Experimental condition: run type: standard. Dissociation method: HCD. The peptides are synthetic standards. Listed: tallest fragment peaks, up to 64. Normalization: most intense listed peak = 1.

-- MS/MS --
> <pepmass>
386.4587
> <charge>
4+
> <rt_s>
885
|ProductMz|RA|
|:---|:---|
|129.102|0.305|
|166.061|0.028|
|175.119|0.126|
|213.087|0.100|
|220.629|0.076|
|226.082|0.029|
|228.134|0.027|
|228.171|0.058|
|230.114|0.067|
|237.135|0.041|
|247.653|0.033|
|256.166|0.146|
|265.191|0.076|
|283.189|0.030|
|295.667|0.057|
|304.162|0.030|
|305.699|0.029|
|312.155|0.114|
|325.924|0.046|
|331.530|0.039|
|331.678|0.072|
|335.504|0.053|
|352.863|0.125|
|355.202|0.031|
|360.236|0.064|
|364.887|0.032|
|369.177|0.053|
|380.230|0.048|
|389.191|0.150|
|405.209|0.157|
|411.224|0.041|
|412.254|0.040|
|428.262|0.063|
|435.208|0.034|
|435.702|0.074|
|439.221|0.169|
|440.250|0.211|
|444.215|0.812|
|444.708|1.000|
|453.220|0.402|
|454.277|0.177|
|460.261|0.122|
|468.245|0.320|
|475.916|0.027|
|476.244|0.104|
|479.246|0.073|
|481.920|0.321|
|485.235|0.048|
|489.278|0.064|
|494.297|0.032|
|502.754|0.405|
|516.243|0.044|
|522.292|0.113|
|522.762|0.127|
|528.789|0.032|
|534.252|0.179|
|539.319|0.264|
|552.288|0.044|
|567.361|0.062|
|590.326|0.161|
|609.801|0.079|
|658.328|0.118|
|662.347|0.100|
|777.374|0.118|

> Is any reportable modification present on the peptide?
Modifications to report: none.

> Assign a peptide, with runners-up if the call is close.
  VKPDVVQDKETER, probability 99%

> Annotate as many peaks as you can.
y1+ (175.12), internal PD (213.09), b4++ (220.63), internal VQ (228.13), b2+ (228.17), y2+ (304.16), internal PDV (312.16), y5++ (331.68), y8+++ (335.50), y6++ (389.19), y3+ (405.21), internal PDVV (411.22), a4+ (412.25), y11+++ (439.22), b4+ (440.25), y7-H2O++ (444.22), y7-NH3++ (444.71), y7++ (453.22), y12+++ (481.92), y8++ (502.75), y4-H2O+ (516.24), b5-NH3+ (522.29), y4+ (534.25), b5+ (539.32), y9++ (552.29), y10++ (609.80), y11++ (658.33), y5+ (662.35), y6+ (777.37)

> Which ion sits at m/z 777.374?
m/z 777.374, ion y6+, the last 6 residues (DKETER), charge 1+.

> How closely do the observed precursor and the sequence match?
Error +0.5 ppm vs. calculated m/z 386.4585.

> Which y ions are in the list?
y1, y2, y3, y4, y5, y6, y7, y8, y9, y10, y11 and y12.

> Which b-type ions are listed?
b2, b4 and b5.